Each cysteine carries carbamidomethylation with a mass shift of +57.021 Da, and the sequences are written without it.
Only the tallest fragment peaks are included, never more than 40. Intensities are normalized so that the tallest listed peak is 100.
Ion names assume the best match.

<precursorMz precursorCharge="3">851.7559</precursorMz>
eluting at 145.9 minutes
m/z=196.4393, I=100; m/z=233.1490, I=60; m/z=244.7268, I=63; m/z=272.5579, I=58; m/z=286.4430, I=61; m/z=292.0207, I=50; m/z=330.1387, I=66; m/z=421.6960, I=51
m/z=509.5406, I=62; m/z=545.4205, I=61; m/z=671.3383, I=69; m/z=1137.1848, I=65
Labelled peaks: 233.1490 (y2), 330.1387 (b3), 671.3383 (b6)
Peptide candidates:
1) NSQLEVPYTYLIPNQMENSVTI [0.60]
Observed mass: 2552.246 Da

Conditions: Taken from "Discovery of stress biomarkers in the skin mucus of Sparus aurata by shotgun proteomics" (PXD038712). The sample material stems from Sparus aurata. Conditions of this sample: material: skin mucus; treatment: hypoxia. Digestion protease: trypsin. Mass spectrometer used: Q Exactive.